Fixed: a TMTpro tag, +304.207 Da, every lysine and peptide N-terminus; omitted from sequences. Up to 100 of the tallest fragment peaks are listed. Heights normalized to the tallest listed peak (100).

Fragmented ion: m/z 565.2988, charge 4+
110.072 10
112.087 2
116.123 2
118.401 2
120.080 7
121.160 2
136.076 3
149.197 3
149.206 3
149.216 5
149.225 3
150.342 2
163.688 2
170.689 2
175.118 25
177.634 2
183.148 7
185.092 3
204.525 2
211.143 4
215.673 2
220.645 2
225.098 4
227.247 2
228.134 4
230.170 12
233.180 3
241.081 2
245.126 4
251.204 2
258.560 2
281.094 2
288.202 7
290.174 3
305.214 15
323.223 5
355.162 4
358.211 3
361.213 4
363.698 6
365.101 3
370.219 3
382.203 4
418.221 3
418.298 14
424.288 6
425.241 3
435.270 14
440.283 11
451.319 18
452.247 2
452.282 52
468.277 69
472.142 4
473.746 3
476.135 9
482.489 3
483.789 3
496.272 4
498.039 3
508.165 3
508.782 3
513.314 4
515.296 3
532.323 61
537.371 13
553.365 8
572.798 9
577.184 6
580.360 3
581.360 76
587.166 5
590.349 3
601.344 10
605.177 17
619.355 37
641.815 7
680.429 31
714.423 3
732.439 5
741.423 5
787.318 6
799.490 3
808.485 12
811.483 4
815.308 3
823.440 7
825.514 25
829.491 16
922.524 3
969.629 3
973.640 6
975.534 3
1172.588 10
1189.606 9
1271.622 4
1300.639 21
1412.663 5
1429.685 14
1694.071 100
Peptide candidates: {"YIVQNPEQEPLSPFLR + an aluminium ion in place of three protons (+23.958 Da) (site open)": "90%"}
Species: Mus musculus
Neutral mass: 2257.166 Da
Fragment annotation: 112.087 is Imm-R-NH3; 120.080 is Imm-F; 136.076 is Imm-Y; 175.118 is y1; 183.148 is internal PL-CO; 185.092 is internal SP; 211.143 is internal PL; 228.134 is internal VQ; 245.126 is internal PF; 288.202 is y2; 305.214 is whole tag; 355.162 is internal QEP; 358.211 is y6-NH3²⁺; 365.101 is internal NPE[+23.9581]; 435.270 is y3; 440.283 is a1; 468.277 is b1; 508.165 is internal PE[+23.9581]QE; 515.296 is y4-NH3; 532.323 is y4; 553.365 is a2; 581.360 is b2; 601.344 is y5-H2O; 619.355 is y5; 680.429 is b3; 714.423 is y6-H2O; 732.439 is y6; 808.485 is b4; 811.483 is y7-H2O; 829.491 is y7; 922.524 is b5; 1172.588 is b7; 1300.639 is b8; 1412.663 is b9-NH3; 1429.685 is b9

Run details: The biological material was derived from Mus musculus. Sample conditions: strain: C57BL/6J; genotype: wild type; mixed in run: ages 6, 15, 24 and 30 months. Protease for the digest: trypsin. The experiment used Orbitrap Fusion Lumos as its mass spectrometer.